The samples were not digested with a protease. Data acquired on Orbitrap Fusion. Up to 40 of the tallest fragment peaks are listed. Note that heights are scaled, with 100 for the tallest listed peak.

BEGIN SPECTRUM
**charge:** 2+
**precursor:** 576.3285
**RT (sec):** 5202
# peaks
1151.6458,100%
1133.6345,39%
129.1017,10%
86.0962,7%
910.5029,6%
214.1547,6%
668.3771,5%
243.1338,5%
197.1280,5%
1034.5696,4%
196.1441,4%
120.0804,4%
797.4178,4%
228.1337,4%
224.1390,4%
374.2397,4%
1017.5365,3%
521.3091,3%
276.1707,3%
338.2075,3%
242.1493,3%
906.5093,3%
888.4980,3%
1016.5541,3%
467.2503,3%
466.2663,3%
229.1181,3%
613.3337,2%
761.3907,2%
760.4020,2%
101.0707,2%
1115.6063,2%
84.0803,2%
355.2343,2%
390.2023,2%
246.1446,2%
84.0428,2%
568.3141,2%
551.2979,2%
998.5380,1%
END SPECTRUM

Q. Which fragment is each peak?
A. {"immonium K-NH3": 84.0803, "immonium L/I": 86.0962, "a1": 101.0707, "immonium F": 120.0804, "a2": 214.1547, "b2-H2O": 224.1390, "y2-H2O": 228.1337, "y2-NH3": 229.1181, "b2": 242.1493, "y2": 246.1446, "b3-NH3": 338.2075, "b3": 355.2343, "y3": 374.2397, "internal LEF": 390.2023, "b4-H2O": 466.2663, "b4-NH3": 467.2503, "y4": 521.3091, "internal FFKQ": 551.2979, "b5-H2O": 613.3337, "y5": 668.3771, "b6-H2O": 760.4020, "b6-NH3": 761.3907, "y6": 797.4178, "b7-H2O": 888.4980, "b7": 906.5093, "y7": 910.5029, "b8-H2O": 1016.5541, "b8-NH3": 1017.5365, "b8": 1034.5696, "precursor": 1151.6458}

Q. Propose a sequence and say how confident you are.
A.
- QLLEFFKQV, 99%

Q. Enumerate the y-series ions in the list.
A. y2, y3, y4, y5, y6 and y7.